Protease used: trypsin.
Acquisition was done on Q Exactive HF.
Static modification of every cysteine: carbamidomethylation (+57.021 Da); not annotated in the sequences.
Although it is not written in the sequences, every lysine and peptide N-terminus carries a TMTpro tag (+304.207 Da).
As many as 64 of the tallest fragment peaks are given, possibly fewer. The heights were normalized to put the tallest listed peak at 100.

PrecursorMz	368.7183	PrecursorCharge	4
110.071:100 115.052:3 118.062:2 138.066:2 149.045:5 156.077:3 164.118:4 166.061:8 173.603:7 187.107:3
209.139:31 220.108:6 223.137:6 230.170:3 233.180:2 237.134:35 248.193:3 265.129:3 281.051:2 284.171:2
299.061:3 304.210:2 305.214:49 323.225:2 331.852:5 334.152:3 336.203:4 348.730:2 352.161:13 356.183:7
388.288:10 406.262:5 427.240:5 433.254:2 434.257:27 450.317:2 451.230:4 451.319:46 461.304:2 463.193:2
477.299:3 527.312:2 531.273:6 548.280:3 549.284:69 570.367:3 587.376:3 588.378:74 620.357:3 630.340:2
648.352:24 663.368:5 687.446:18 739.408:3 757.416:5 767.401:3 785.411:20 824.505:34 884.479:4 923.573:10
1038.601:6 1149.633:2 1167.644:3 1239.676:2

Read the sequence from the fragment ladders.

Precursor neutral mass is 1470.844 Da (m/z 368.7183, charge state 4+).

Series: y; read from: C-terminus; start: water plus a proton (19.018):
y1 451.319: +432.301 = K(+304.21)
y2 588.378: +137.059 = H
y3 687.446: +99.068 = V
y4 824.505: +137.059 = H
y5 923.573: +99.068 = V
y6 1038.601: +115.028 = D
From the final y ion to the whole peptide (MH+): 433.25 = E with the terminal +304.21

b series, reading in from the N-terminus, initial value a proton (1.007):
b1 434.257: +433.250 = E with the terminal +304.21
b2 549.284: +115.027 = D
b3 648.352: +99.068 = V
b4 785.411: +137.059 = H
b5 884.479: +99.068 = V
What remains between the final b ion and the whole peptide (MH+, less water)? 569.36 = possibly H + K(+304.21)

The matched peptide is EDVHVHK, calculated mass 1470.844 Da.

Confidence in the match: 0.99
Assigned peaks:
- imm H, 110.071
- internal VH-CO, 209.139
- internal VH, 237.134
- intact tag, 305.214
- internal VHV, 336.203
- internal DVH, 352.161
- a1, 406.262
- b1, 434.257
- internal DVHV, 451.230
- y1, 451.319
- b2-H2O, 531.273
- b2, 549.284
- y2-H2O, 570.367
- y2, 588.378
- a3, 620.357
- b3-H2O, 630.340
- b3, 648.352
- y3, 687.446
- a4, 757.416
- b4-H2O, 767.401
- b4, 785.411
- y4, 824.505
- b5, 884.479
- y5, 923.573
- y6, 1038.601